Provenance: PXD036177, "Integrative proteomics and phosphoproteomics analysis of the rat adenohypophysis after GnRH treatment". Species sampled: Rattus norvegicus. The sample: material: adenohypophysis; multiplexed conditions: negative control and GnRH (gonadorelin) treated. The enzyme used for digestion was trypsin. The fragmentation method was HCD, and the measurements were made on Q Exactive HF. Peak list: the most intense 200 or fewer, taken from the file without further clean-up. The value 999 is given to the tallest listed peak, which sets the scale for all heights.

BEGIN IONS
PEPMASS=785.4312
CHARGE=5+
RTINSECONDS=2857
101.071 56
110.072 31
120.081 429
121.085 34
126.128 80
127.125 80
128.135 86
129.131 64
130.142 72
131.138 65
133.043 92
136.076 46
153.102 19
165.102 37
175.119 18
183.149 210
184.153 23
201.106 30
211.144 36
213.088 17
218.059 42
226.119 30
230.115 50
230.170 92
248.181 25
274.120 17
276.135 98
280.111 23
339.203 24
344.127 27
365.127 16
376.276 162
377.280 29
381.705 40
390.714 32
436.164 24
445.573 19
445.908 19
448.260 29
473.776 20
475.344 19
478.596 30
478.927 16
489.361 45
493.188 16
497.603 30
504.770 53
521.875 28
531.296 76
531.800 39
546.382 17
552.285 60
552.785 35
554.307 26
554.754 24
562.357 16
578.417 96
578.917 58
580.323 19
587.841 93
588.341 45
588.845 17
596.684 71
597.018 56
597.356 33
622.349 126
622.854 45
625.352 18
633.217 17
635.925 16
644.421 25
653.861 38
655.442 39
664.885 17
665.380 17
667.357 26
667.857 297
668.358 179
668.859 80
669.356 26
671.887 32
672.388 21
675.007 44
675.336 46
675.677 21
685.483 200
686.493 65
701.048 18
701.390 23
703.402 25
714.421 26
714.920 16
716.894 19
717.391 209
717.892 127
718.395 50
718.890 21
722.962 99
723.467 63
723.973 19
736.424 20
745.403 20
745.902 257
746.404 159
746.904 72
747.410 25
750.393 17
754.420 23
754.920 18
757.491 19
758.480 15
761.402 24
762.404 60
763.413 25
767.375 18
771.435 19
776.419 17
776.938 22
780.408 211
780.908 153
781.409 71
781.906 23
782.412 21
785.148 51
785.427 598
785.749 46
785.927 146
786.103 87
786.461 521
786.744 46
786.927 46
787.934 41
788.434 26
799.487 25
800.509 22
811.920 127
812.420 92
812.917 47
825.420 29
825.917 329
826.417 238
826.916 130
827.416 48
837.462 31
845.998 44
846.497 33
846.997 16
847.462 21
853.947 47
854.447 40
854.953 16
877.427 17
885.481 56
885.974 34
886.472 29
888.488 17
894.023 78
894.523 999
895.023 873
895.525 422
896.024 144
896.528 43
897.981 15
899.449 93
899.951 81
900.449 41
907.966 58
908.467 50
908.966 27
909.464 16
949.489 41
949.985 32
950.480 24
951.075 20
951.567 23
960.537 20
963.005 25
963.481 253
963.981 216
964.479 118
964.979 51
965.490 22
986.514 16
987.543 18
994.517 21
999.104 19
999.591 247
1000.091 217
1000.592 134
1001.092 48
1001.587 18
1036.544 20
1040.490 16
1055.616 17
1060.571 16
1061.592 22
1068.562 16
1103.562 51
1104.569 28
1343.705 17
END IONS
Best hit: (+229.16)-K(+229.16)TEEDLC(+57.02)VGC(+57.02)FQPIPMDSSDLK(+229.16)PVLK(+229.16)
Probability correct: 99%
Modified residues: a TMT 6/10/11-plex tag on the N-terminus, a TMT 6/10/11-plex tag on K1, carbamidomethylation on C7, carbamidomethylation on C10, a TMT 6/10/11-plex tag on K22 and a TMT 6/10/11-plex tag on K26; Monoisotopic mass: 3922.1065 Da; Bond coverage: 17 of 25; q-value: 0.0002; Precursor neutral mass: 3922.120 Da; Order not fixed by the main ion series: K1-D5, P13-I14, M16-D17, P23-V24
Annotated peaks:
mz,ion
376.28,y1+
489.36,y2+
685.48,y4+
521.88,y5++
578.42,y6++
635.93,y7++
722.96,y9++
846.00,y11++
894.52,y12++
596.68,y12+++
999.59,y14++
1061.59,b5+
531.30,b5++
587.84,b6++
667.86,b7++
717.39,b8++
745.90,b9++
825.92,b10++
899.45,b11++
963.48,b12++
785.43,parent^5
183.15,int PI-CO
211.14,int PI
218.06,int GC(+57.02)
226.12,int QP
276.14,int FQ
339.20,int QPI
344.13,int PMD
365.13,int GC(+57.02)F
436.16,int C(+57.02)FQ
493.19,int GC(+57.02)FQ
633.22,int PMDSSD
101.07,immonium Q
120.08,immonium F
133.04,immonium C(cam)
230.17,cleaved tag
126.13,reporter ion
127.13,reporter ion
128.14,reporter ion
129.13,reporter ion
130.14,reporter ion
131.14,reporter ion
121.09,immonium F iso1
184.15,int PI-CO iso1
377.28,y1+ iso1
531.80,b5++ iso1
578.92,y6++ iso1
588.34,b6++ iso1
588.85,b6++ iso2
597.02,y12+++ iso1
597.36,y12+++ iso2
668.36,b7++ iso1
668.86,b7++ iso2
669.36,b7++ iso3
717.89,b8++ iso1
718.40,b8++ iso2
723.47,y9++ iso1
723.97,y9++ iso2
746.40,b9++ iso1
746.90,b9++ iso2
747.41,b9++ iso3
826.42,b10++ iso1
826.92,b10++ iso2
827.42,b10++ iso3
846.50,y11++ iso1
847.00,y11++ iso2
895.02,y12++ iso1
895.53,y12++ iso2
896.02,y12++ iso3
899.95,b11++ iso1
900.45,b11++ iso2
963.98,b12++ iso1
964.48,b12++ iso2
964.98,b12++ iso3
1000.09,y14++ iso1
1000.59,y14++ iso2
1001.09,y14++ iso3